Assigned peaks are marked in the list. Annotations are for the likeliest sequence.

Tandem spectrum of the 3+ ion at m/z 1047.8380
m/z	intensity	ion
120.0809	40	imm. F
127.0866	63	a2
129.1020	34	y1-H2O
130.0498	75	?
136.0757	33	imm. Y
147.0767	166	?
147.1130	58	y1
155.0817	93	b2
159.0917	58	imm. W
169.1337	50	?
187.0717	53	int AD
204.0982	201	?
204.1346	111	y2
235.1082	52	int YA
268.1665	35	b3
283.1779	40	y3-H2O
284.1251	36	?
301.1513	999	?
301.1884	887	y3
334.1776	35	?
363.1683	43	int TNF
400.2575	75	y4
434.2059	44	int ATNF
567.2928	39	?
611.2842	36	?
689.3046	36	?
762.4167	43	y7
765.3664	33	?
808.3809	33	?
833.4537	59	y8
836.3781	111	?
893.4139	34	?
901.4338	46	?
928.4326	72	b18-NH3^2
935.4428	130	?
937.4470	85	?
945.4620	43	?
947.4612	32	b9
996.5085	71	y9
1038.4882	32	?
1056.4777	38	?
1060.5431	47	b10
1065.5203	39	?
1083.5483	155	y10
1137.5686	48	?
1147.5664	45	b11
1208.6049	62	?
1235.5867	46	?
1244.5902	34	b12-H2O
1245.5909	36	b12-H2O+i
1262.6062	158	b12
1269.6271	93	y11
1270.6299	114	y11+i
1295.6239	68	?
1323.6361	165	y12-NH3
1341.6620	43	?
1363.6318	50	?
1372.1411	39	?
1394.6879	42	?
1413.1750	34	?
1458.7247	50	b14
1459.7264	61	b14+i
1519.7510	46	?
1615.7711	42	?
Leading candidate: GPLENLADHLSDPVNNN[Deamidated]AWSYATNFVPGK
Est. probability: 35%
Competing matches: GPLENLADHLSDPVN[Deamidated]NNAWSYATNFVPGK, 30%; GPLENLADHLSDPVNN[Deamidated]NAWSYATNFVPGK, 25%; GPLENLADHLSDPVNNNAWSYATNFVPGK as its M+1 isotope, 5%
Protein: Chlorophyll a-b binding protein 8, chloroplastic (CAB8, P27490)
Taxon: Pisum sativum
Observed mass: 3140.492 Da

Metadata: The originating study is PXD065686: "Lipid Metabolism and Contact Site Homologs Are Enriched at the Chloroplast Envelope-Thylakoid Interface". Origin (species): Lathyrus oleraceus. The sample: material: chloroplast membrane fraction; extract: sucrose gradient membrane fraction, in-gel tryptic digest. For digestion, trypsin was used. Acquired on Orbitrap Eclipse.